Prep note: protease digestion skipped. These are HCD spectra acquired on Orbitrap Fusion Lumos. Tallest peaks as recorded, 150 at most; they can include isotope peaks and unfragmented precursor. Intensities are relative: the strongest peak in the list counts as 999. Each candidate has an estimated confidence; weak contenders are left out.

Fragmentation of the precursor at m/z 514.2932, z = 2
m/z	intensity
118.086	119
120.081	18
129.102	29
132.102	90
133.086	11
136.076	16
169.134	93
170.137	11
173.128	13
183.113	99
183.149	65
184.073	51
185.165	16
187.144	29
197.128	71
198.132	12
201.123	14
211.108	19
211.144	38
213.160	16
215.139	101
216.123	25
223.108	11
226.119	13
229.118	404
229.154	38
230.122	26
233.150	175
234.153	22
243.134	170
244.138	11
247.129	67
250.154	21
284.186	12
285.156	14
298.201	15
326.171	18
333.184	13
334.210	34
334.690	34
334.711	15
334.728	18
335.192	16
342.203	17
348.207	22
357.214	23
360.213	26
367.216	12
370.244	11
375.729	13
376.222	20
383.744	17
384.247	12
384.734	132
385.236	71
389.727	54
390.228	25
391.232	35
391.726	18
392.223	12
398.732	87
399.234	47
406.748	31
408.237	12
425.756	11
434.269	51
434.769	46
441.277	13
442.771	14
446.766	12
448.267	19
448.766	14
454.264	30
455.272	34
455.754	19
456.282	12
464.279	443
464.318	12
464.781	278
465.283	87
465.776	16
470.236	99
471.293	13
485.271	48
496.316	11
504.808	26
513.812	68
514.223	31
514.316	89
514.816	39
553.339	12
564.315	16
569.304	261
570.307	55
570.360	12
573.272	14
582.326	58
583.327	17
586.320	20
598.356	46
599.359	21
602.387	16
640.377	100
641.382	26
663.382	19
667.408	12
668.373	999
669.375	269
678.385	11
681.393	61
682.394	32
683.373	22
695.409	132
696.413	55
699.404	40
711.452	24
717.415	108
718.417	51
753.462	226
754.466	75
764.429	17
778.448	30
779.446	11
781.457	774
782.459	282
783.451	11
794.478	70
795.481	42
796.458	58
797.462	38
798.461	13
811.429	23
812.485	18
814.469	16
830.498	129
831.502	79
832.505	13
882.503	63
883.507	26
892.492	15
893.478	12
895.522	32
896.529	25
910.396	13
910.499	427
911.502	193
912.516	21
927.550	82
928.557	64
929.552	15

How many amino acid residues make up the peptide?
Residues: 9.

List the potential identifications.
RPTDVVLEV (99%)

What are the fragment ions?
668.373 (b6) | 781.457 (b7) | 910.499 (b8) | 229.118 (y2-18) | 782.459 (b7 iso1) | 669.375 (b6 iso1) | 569.304 (b5) | 753.462 (a7) | 911.502 (b8 iso1) | 243.134 (internal LE) | 118.086 (y1) | 215.139 (internal LE-28) | 640.377 (a6) | 470.236 (b4) | 754.466 (a7 iso1) | 247.129 (y2) | 882.503 (a8) | 570.307 (b5 iso1) | 391.232 (b7^2) | 334.690 (b6^2) | 883.507 (a8 iso1) | 641.382 (a6 iso1) | 230.122 (y2-18 iso1) | 360.213 (y3) | 455.754 (b8^2) | 342.203 (y3-18) | 764.429 (b7-17) | 335.192 (b6^2 iso1) | 185.165 (internal VL-28) | 213.160 (internal VL) | 892.492 (b8-18) | 285.156 (b5^2) | 893.478 (b8-17) | 244.138 (internal LE iso1)
Likely interfering peptide: VPLDKQITI (2+, m/z 513.81): 132.102 (y1) | 197.128 (b2) | 233.150 (y2) | 602.387 (y5) | 681.393 (b6) | 717.415 (y6) | 794.478 (b7) | 830.498 (y7) | 895.522 (b8) | 927.550 (y8)